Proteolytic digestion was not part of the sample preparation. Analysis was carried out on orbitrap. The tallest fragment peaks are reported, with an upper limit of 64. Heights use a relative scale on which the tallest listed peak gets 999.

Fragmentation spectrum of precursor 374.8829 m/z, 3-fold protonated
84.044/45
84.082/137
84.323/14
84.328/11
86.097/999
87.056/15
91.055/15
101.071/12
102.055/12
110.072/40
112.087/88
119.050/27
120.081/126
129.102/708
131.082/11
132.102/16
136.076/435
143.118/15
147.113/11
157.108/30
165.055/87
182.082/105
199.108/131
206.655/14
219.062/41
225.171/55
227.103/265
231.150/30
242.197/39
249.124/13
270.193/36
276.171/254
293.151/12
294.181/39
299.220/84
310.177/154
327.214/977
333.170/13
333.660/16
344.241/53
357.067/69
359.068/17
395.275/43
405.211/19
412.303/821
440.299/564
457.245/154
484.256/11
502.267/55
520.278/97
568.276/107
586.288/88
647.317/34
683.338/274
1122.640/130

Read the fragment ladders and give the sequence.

The 3+ precursor ion, m/z 374.8829, has neutral mass 1121.627 Da.

y series, C-terminal residue first, counted from water plus a proton (19.018):
y1 182.082: +163.064 = Y
y2 310.177: +128.095 = K
y3 457.245: +147.068 = F
y4 586.288: +129.043 = E
y5 683.338: +97.050 = P
From the last y ion to the whole peptide (MH+): 439.30 = an unread stretch

b series, N-terminal residue first, counted from a proton (1.007):
b2 270.193: +269.186 = a gap consistent with L/I + R
b3 327.214: +57.021 = G
b4 440.299: +113.085 = L/I

What the steps support is {269.186}GLPEFKY; they leave the rest open. Any L could be I.

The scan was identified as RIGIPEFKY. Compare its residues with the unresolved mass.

269.186: RI, 269.185 by calculation
Total: 1121.623 Da calculated, 1121.627 Da from the precursor.

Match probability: 0.99
Assigned peaks: 84.044: E-18 immonium | 84.082: K-17 immonium | 86.097: L/I immonium | 102.055: E immonium | 112.087: R-17 immonium | 120.081: F immonium | 136.076: Y immonium | 182.082: y1 | 199.108: PE-28 internal | 227.103: PE internal | 242.197: a2 | 270.193: b2 | 276.171: FK internal | 293.151: y2-17 | 299.220: a3 | 310.177: y2 | 327.214: b3 | 333.170: y5-18(2+) | 333.660: y5-17(2+) | 405.211: EFK internal | 412.303: a4 | 440.299: b4 | 457.245: y3 | 502.267: PEFK internal | 568.276: y4-18 | 586.288: y4 | 683.338: y5